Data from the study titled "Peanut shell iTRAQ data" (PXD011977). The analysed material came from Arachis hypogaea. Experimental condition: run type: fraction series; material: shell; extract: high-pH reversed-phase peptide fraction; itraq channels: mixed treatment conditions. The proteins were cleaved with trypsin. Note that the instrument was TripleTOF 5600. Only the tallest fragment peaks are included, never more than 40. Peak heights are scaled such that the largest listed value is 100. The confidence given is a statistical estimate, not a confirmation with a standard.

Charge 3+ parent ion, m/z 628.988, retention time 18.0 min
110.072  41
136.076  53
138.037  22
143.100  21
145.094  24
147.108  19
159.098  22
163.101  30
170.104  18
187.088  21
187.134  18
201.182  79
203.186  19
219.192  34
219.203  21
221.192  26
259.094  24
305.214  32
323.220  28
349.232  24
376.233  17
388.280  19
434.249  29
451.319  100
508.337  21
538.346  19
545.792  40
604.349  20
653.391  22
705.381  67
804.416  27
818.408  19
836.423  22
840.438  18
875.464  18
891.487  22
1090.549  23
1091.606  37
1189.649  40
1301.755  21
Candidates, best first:
1) [iTRAQ8plex]-ESIN[Deamidated]SASSVTQTLSR (prob. 85%)
2) another sequence or form (prob. 15%)
Formula: C70[13C]7H133N22[15N]O31
Explained intensity: 18%
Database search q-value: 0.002
Species: Arachis hypogaea
Precursor neutral mass: 1883.942 Da
Residues whose order the peaks leave open: S2-S5, A6-S7, S8-V9, Q11-R15
What each peak is:
305.214 → cleaved tag
434.249 → b(1)
604.349 → y(5)
705.381 → y(6)
818.408 → b(5)-H2O
836.423 → b(5)
891.487 → y(8)